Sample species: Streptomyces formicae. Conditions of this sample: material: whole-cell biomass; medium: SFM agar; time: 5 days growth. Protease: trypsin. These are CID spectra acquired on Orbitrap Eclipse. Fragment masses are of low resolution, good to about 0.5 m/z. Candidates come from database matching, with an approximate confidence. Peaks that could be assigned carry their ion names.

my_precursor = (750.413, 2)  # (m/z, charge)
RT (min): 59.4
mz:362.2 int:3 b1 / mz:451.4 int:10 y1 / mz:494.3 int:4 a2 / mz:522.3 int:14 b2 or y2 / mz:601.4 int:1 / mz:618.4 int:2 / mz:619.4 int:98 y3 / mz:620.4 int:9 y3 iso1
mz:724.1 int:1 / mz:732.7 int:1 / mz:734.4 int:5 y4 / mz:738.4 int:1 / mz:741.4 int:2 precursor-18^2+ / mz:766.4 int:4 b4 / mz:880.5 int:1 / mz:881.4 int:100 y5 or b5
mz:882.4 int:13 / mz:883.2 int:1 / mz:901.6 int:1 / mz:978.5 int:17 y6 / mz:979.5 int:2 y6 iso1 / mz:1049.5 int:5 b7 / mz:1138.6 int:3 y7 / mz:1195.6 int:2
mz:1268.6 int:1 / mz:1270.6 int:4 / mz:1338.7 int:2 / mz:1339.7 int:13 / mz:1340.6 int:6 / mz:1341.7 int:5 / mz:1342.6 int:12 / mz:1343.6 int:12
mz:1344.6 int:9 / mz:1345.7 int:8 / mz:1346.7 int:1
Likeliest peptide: [TMTpro]-GC[Carbamidomethyl]PFDPAK[TMTpro]
Match confidence: almost certain
Theoretical neutral mass: 1498.8099 Da | Explained intensity: 74% | Bonds covered: 5 of 7 | Source protein: NADH-quinone oxidoreductase subunit F (KY5_4712, A0A291QD61) | Measured neutral mass: 1498.811 Da | Order not shown by the fragments: P3-F4, P6-A7